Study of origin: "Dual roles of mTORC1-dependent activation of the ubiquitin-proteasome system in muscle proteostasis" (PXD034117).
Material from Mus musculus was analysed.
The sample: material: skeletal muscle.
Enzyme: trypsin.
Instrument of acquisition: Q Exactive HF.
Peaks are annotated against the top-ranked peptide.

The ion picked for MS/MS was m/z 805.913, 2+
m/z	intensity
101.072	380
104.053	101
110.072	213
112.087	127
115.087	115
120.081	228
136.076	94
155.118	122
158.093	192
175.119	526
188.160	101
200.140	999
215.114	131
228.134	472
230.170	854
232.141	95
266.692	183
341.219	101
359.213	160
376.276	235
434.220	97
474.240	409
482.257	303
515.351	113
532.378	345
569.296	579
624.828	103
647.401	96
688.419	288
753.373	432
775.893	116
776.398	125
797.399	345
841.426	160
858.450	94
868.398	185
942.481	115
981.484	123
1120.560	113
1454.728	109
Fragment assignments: 175.12 y1 +R, 232.14 y2 +G, 434.22 y4 +AM, 753.37 y7 +TFA, 868.40 y8 +D, 569.30 y10^2+ +LR, 359.21 b1 +(tmt)-E, 474.24 b2 +D, 858.45 b5 +LRD, 624.83 b9^2+, 158.09 y1-NH3, 215.11 y2-NH3, 1120.56 y10-NH3, 841.43 b5-NH3, 942.48 b6-NH3, 797.40 precursor-NH3^2+, 104.05 immonium M, 112.09 immonium R-NH3, 120.08 immonium F, 230.17 cleaved tag
Best match: (tmt)-EDLRDTFAAMGR (99%)
Elemental formula: C65[13C]4H112N19[15N]O22S
Theoretical neutral mass: 1609.8085 Da
Intensity explained: 52%